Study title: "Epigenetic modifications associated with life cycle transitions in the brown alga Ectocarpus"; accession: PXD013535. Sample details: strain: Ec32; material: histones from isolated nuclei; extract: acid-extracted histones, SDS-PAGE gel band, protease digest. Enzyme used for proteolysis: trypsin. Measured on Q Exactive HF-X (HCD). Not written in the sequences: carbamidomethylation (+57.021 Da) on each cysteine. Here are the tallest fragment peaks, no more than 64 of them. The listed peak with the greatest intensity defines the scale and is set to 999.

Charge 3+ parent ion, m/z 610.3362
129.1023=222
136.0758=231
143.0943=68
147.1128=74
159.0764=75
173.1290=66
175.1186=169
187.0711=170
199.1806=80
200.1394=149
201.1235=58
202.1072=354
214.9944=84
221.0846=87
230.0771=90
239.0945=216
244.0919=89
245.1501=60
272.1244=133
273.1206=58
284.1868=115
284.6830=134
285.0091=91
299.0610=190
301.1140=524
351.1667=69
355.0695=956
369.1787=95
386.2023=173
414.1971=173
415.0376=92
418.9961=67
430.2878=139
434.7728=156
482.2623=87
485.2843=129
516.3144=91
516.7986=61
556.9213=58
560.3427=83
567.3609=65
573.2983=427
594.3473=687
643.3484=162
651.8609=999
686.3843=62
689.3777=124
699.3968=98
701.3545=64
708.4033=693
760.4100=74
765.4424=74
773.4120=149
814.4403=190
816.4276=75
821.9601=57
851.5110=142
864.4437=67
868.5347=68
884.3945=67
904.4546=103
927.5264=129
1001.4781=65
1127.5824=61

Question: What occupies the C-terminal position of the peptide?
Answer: It is arginine (R).

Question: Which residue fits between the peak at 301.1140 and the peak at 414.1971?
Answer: The match is leucine or isoleucine (L/I): gap 113.0831, residue mass 113.0841.

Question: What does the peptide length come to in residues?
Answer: 16 residues.

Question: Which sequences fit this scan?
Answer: ADNLIN[Deamidated]GVYPIIDRVR (almost certain)

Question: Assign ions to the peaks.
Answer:
- 136.0758: imm Y
- 159.0764: a2
- 175.1186: y1
- 187.0711: b2
- 230.0771: internal DN
- 272.1244: internal N[Deamidated]GV
- 273.1206: a3
- 301.1140: b3
- 386.2023: a4
- 414.1971: b4
- 430.2878: y3
- 434.7728: y7 2+
- 594.3473: y10 2+
- 643.3484: y11-NH3 2+
- 651.8609: y11 2+
- 699.3968: y12-H2O 2+
- 708.4033: y12 2+
- 821.9601: y14 2+
- 851.5110: y7-NH3
- 868.5347: y7

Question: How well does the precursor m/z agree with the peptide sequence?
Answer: Referenced to the computed m/z of 610.3354, the error is +1.4 ppm.

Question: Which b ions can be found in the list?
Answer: b2, b3 and b4.

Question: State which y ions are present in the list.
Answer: y1, y3, y7, y10, y11, y12 and y14.